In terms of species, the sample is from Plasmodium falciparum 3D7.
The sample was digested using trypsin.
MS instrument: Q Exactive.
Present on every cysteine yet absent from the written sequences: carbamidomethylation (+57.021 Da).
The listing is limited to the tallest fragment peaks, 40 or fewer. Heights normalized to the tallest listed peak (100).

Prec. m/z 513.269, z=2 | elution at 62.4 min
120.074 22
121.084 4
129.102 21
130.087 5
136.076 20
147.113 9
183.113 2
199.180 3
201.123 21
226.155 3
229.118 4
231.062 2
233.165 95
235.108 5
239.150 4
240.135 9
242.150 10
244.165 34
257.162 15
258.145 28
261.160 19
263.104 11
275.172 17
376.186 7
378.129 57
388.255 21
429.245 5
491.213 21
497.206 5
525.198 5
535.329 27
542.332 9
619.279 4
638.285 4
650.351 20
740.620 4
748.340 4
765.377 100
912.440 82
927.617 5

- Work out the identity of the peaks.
  y1 147.11
y2 275.17
y3 388.26
y4 535.33
y5 650.35
y6 765.38
y7 912.44
b2 261.16
b3 376.19
b4 491.21
b5 638.29
y1-H2O 129.10
y1-NH3 130.09
y2-H2O 257.16
y2-NH3 258.15
y6-NH3 748.34
a2 233.17
N(deam)D internal 231.06
FN(deam)-CO internal 235.11
LQ internal 242.15
FN(deam) internal 263.10
FN(deam)D internal 378.13
FN(deam)DF internal 525.20

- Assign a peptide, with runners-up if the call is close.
  IFN(deam)DFLQK
Match confidence: 99%